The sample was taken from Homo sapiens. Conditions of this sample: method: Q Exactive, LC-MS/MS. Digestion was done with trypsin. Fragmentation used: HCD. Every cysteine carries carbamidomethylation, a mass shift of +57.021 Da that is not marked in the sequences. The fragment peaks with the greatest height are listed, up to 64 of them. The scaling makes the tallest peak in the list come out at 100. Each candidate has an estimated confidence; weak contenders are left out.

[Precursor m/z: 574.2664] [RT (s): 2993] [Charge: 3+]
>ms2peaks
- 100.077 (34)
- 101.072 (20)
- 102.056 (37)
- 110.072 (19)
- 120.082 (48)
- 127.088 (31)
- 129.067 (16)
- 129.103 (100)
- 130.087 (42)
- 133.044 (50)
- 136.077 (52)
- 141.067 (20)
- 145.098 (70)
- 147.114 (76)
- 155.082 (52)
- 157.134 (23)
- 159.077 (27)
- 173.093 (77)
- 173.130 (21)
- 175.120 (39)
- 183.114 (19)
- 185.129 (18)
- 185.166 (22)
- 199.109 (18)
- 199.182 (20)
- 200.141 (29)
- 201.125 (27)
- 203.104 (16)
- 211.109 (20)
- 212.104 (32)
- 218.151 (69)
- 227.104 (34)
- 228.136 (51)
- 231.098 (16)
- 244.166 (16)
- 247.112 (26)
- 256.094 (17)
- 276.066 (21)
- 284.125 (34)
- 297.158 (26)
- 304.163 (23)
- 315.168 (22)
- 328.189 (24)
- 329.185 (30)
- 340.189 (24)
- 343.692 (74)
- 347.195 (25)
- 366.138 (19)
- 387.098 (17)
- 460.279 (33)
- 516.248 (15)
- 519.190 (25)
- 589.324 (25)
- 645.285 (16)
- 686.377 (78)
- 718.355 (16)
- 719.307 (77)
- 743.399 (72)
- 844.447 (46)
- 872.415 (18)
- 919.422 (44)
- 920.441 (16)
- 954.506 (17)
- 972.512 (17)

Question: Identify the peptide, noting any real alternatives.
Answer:
1) ATEDCATGATGPELEAK | very high

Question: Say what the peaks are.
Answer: immonium E (102.06) | y1-H2O (129.10) | y1-NH3 (130.09) | immonium C(cam) (133.04) | a2 (145.10) | y1 (147.11) | b2-H2O (155.08) | b2 (173.09) | y2-H2O (200.14) | y2-NH3 (201.13) | y2 (218.15) | b3-H2O (284.13) | y3-H2O (329.19) | internal PEL (340.19) | y6²⁺ (343.69) | y3 (347.20) | y4 (460.28) | y5 (589.32) | y6 (686.38) | y7 (743.40) | y8 (844.45) | y10 (972.51)

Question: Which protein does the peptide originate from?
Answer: Paralemmin-3 (PALM3, A6NDB9), residues 227 to 243.